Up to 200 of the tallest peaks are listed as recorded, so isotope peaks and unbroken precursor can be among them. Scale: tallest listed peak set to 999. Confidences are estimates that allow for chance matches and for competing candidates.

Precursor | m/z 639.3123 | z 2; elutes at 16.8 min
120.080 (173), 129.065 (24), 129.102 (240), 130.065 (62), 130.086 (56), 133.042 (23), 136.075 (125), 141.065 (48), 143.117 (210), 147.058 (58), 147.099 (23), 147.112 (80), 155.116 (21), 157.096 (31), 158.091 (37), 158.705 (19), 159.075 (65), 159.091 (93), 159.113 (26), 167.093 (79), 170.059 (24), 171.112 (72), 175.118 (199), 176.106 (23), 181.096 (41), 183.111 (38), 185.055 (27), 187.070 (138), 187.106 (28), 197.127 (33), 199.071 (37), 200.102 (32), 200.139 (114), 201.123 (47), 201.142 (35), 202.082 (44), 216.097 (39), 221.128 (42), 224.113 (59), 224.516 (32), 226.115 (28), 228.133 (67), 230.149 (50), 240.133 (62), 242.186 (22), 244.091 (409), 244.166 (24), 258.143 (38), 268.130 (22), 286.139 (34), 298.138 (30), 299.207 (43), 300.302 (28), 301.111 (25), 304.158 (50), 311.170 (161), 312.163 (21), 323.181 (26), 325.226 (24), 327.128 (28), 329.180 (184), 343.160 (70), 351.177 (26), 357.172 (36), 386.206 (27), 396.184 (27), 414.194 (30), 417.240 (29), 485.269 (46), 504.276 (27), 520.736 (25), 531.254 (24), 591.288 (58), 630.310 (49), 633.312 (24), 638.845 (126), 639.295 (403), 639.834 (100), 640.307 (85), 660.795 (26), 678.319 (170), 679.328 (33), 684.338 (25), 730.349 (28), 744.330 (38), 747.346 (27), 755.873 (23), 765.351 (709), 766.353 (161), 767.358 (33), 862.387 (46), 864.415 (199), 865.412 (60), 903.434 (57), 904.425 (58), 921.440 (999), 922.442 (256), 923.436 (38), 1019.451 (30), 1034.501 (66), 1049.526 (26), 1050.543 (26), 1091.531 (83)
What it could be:
#1 ADGLGVSSC(+71.04)IER [90%]
Formula: C51H88N16O20S
Intensity explained: 60%
Cleavages seen: 10 of 11
Order taken from the database: A1-D2
Explained peaks: 175.12 = y1, 304.16 = y2, 417.24 = y3, 591.29 = y4, 678.32 = y5, 765.35 = y6, 864.42 = y7, 921.44 = y8, 1034.50 = y9, 1091.53 = y10, 187.07 = b2, 244.09 = b3, 357.17 = b4, 414.19 = b5, 158.09 = y1-NH3, 747.35 = y6-H2O, 903.43 = y8-H2O, 904.43 = y8-NH3, 396.18 = b5-H2O, 159.08 = a2, 216.10 = a3, 329.18 = a4, 630.31 = precursor-H2O++, 129.10 = int GV-CO, 143.12 = int GL-CO, 157.10 = int GV, 159.11 = int VS-CO, 171.11 = int GL, 187.11 = int VS, 228.13 = int GLG, 286.14 = int DGL, 343.16 = int DGLG, 679.33 = y5 13C, 766.35 = y6 13C, 767.36 = y6 13C2, 865.41 = y7 13C, 922.44 = y8 13C

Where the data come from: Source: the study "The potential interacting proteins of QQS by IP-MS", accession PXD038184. The sample under study is from Arabidopsis thaliana. The study looks for proteins that interact with QQS during Arabidopsis pollen development. Anther proteins from wild type and from plants overexpressing tagged QQS (35S:QQS-Flag or 35S:QQS-GFP) at flower stages 12-15 were immunoprecipitated with anti-Flag or GFP-Trap beads and analysed by mass spectrometry. Experimental condition: material: anthers; time: flower stage 12-15; extract: immunoprecipitate. The proteins had been digested by trypsin. Instrument = LTQ; fragmentation = HCD.